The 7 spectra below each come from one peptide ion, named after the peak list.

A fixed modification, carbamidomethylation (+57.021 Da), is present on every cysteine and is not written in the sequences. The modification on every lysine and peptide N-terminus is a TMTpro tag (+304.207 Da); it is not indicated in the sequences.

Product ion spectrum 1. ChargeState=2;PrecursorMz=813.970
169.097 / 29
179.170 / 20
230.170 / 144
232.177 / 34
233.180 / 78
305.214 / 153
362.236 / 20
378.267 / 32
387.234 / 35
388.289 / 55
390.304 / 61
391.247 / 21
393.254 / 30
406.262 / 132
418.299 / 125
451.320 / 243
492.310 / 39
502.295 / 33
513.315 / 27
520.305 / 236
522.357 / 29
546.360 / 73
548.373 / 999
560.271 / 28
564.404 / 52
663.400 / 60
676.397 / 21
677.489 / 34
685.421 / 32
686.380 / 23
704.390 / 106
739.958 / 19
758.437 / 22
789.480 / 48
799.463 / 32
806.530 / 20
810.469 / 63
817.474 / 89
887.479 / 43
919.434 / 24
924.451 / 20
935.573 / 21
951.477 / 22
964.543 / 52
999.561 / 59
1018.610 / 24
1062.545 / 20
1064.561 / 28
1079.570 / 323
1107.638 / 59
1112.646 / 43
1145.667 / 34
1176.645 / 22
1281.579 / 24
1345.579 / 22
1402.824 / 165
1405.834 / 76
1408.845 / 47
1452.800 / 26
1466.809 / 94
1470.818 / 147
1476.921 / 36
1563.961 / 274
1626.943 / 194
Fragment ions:
548.37	y2
1079.57	b7
451.32	y1
520.31	b2
1626.94	precursor
305.21	intact tag
406.26	b1
704.39	b4
817.47	b5
810.47	y4
663.40	y3
1107.64	y7
964.54	b6
789.48	a5
492.31	a2
502.30	b2-H2O
378.27	a1
799.46	b5-H2O
560.27	int. PSIFD
686.38	b4-H2O
676.40	a4
1062.55	b7-NH3
Candidate: TNPSIFDPK (99%)
Calculated monoisotopic mass: 1625.9274 Da

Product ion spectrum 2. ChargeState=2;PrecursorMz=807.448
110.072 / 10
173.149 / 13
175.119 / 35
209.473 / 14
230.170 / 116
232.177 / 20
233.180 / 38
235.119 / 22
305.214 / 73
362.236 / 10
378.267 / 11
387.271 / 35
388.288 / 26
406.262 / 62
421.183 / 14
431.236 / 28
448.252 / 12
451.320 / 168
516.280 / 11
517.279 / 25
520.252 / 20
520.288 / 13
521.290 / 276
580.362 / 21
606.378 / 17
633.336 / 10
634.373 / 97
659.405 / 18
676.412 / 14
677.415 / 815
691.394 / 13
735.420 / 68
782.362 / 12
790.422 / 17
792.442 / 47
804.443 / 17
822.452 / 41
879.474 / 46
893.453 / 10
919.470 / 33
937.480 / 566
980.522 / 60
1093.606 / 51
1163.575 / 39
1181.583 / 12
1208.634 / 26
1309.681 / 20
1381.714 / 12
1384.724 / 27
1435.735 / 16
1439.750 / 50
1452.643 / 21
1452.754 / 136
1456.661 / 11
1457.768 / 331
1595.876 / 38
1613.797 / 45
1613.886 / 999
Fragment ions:
1613.89	precursor
677.42	y3
937.48	b6
521.29	b2
451.32	y1
634.37	b3
305.21	intact tag
735.42	b4
406.26	b1
980.52	y6
1093.61	y7
792.44	y4
879.47	y5
822.45	b5
1163.58	b8
919.47	b6-H2O
431.24	y5-H2O^2+
1208.63	y8
580.36	y2
659.41	y3-H2O
606.38	a3
804.44	b5-H2O
378.27	a1
Candidate: TDITSDPEK (99%)
Calculated monoisotopic mass: 1612.8805 Da

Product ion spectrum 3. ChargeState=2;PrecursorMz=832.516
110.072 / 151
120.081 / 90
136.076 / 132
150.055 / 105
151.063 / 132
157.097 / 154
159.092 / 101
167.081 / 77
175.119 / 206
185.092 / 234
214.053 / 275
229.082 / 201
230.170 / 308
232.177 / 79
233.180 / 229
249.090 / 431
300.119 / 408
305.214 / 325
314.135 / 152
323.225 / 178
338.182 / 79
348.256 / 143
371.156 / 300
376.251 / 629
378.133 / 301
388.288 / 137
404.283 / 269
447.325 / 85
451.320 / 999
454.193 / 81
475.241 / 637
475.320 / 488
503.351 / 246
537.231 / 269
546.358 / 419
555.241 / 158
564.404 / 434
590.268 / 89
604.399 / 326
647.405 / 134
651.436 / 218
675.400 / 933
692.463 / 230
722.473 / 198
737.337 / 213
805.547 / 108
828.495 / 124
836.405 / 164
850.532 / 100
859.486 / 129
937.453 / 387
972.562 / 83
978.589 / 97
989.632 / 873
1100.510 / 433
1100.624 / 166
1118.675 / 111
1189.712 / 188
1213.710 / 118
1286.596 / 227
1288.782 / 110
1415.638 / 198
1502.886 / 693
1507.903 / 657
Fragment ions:
451.32	y1
675.40	b4
989.63	y6
376.25	b1
475.32	b2
564.40	y2
546.36	b3
305.21	intact tag
692.46	y3
1189.71	y8
1100.62	b8
314.14	int. EPS
348.26	a1
647.41	a4
859.49	b6
1213.71	b9
1118.68	y7
1288.78	y9
805.55	y4
447.33	a2
972.56	b7
Candidate: AVAEPSLQLK (99%)
Calculated monoisotopic mass: 1663.0166 Da

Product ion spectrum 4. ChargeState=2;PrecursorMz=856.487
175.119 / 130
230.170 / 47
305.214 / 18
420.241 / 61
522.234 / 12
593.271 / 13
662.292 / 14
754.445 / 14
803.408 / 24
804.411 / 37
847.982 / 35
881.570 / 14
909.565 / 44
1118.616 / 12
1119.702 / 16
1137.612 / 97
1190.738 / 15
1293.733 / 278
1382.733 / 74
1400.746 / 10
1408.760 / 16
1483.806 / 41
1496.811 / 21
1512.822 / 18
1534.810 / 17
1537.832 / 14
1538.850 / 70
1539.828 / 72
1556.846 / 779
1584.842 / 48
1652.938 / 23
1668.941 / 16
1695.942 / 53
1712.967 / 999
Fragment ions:
175.12	y1
420.24	b1
909.57	b3
803.41	y7
305.21	intact tag
1119.70	b5
1190.74	b6
881.57	a3
593.27	y5
522.23	y4
Candidate: DGKPLAMTDR (90%)
Calculated monoisotopic mass: 1710.9584 Da

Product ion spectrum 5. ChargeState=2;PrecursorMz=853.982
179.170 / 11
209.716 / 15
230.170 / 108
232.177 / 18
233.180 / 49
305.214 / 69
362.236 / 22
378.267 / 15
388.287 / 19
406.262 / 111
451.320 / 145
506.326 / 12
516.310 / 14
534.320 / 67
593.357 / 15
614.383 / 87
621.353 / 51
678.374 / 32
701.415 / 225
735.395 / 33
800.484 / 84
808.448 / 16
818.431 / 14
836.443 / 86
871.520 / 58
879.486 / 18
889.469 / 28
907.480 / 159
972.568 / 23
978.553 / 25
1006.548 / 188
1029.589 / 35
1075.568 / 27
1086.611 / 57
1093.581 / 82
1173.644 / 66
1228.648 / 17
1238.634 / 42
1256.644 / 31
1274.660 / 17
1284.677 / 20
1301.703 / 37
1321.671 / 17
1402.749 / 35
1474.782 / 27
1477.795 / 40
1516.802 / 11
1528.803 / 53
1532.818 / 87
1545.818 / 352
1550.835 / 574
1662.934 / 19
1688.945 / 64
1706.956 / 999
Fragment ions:
1706.96	precursor
701.42	y3
1006.55	b8
907.48	b7
451.32	y1
406.26	b1
614.38	y2
836.44	b6
800.48	y4
1093.58	b9
305.21	intact tag
534.32	b2
1173.64	y9
871.52	y5
1086.61	y8
621.35	b3
1238.63	b10-H2O
1301.70	y10
1029.59	y7
735.40	b5
678.37	b4
1256.64	b10
889.47	b7-H2O
1075.57	b9-H2O
978.55	a8
972.57	y6
1284.68	y10-NH3
879.49	a7
1228.65	a10
808.45	a6
593.36	a3
378.27	a1
516.31	b2-H2O
818.43	b6-H2O
506.33	a2
Candidate: TQSGGTAVSYK (99%)
Calculated monoisotopic mass: 1705.9496 Da

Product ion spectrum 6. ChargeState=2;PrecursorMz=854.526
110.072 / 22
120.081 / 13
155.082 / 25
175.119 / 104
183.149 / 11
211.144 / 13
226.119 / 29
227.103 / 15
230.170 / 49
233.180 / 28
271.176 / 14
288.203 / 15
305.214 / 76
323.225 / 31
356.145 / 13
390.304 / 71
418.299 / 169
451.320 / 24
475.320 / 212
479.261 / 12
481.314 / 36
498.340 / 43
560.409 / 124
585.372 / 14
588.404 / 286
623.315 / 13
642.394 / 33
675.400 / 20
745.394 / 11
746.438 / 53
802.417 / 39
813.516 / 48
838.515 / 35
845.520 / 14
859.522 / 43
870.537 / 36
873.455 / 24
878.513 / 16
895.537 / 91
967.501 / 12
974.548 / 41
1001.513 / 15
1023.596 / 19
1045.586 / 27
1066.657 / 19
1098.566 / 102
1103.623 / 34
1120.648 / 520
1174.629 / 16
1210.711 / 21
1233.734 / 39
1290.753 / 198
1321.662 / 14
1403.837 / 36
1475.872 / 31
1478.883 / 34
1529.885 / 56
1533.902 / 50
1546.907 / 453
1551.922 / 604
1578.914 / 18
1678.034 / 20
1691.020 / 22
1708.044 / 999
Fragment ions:
1708.04	precursor
1120.65	y11
588.40	b3
475.32	b2
1290.75	y13
418.30	b1
560.41	a3
175.12	y1
895.54	y9
305.21	intact tag
390.30	a1
813.52	b5
498.34	y4
1233.73	y12
870.54	b6
481.31	y4-NH3
838.52	y8
1103.62	y11-NH3
642.39	y6
226.12	int. PQ
155.08	int. GP
1210.71	b10
1066.66	b8
1023.60	y10
878.51	y9-NH3
288.20	y2
271.18	y2-NH3
845.52	precursor-H2O^2+
585.37	y5
211.14	int. LP
479.26	int. PQGPV
183.15	int. LP-CO
Candidate: LGLPQGPVGSPLLR (99%)
Calculated monoisotopic mass: 1707.0368 Da

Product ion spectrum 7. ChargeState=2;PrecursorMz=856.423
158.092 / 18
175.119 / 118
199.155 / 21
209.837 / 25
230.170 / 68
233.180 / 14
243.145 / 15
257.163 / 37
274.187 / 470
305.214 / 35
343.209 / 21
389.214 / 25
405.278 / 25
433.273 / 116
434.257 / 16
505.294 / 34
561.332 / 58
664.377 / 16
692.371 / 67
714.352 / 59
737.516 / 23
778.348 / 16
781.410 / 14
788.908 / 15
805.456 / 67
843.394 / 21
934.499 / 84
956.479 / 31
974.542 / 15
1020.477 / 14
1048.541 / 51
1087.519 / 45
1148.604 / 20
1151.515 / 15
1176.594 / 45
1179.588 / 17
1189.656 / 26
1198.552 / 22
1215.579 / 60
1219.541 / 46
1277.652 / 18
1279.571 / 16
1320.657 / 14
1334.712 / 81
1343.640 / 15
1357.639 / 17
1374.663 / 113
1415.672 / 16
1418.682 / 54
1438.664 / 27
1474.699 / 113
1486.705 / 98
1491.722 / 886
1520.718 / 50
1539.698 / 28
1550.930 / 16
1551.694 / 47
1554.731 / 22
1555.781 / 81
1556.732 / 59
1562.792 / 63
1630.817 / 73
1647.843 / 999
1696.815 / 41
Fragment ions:
274.19	y2
175.12	y1
433.27	b1
1374.66	b9-CH4SO
934.50	b5
692.37	b3
805.46	b4
1215.58	y10-CH4SO
714.35	y6-CH4SO
561.33	b2
1048.54	b6
1087.52	y9-CH4SO
1176.59	b7
257.16	y2-NH3
305.21	intact tag
956.48	y8-CH4SO
1438.66	b9
389.21	y3
405.28	a1
843.39	y7-CH4SO
1148.60	a7
158.09	y1-NH3
778.35	y6
1279.57	y10
664.38	a3
1151.52	y9
1020.48	y8
Candidate: QQMLENQM[+15.9949]DVR (99%)
Calculated monoisotopic mass: 1710.8354 Da

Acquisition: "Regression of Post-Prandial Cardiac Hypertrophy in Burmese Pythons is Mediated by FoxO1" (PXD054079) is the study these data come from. The origin of the sample is Python bivittatus. Protease used: trypsin. These spectra were measured on Q Exactive HF-X. Fragment peaks have been charge-reduced to 1+ wherever their charge could be determined.